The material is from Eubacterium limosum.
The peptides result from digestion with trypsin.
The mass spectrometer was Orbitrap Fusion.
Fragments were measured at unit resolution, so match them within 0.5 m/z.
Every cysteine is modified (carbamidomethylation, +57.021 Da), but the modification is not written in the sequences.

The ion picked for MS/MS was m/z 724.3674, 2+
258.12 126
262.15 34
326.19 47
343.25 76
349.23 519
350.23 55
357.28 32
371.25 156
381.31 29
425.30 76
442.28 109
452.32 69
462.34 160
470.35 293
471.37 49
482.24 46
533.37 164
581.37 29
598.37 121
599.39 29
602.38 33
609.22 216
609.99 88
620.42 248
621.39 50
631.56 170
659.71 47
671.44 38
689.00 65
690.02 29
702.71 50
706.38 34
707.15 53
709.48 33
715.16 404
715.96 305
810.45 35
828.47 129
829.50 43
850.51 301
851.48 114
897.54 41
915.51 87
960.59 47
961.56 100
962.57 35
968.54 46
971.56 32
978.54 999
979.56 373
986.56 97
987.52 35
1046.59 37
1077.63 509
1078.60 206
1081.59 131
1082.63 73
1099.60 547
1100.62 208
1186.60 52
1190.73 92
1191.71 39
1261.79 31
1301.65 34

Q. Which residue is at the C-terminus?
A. Lysine, K.

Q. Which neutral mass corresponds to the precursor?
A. Taking the proton mass 1.00728 off the m/z and then multiplying by 2 gives 1446.720 Da.

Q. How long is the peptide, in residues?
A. Residue count: 14.

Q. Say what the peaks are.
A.
b3: 258.12
y2: 262.15
a4: 343.25
y3: 349.23
y3 13C: 350.23
b4: 371.25
a5: 442.28
b5-H2O: 452.32
y4: 462.34
b5: 470.35
b5 13C: 471.37
y5: 533.37
b6-NH3: 581.37
b6: 598.37
b6 13C: 599.39
y6-H2O: 602.38
y6: 620.42
y6 13C: 621.39
y12 2+: 631.56
b7-H2O: 709.48
prec-H2O 2+: 715.16
b8-H2O: 810.45
b8: 828.47
b8 13C: 829.50
y8: 850.51
y8 13C: 851.48
b9-H2O: 897.54
b9: 915.51
y9-H2O: 960.59
y9-NH3: 961.56
y9-NH3 13C: 962.57
b10-H2O: 968.54
y9: 978.54
y9 13C: 979.56
b10: 986.56
b10 13C: 987.52
y10: 1077.63
y10 13C: 1078.60
b11-H2O: 1081.59
b11: 1099.60
b11 13C: 1100.62
b12: 1186.60
y11: 1190.73
y11 13C: 1191.71
y12: 1261.79
b13: 1301.65

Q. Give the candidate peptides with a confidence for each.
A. GEALVQETSAISDK (confident, 99%)

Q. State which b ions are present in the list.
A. b3, b4, b5, b6, b8, b9, b10, b11, b12 and b13.

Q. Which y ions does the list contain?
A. y2, y3, y4, y5, y6, y8, y9, y10, y11 and y12.

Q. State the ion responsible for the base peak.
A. m/z 978.54: y9, the last 9 residues (QETSAISDK), charge 1+.

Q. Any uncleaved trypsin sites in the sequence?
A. None were missed.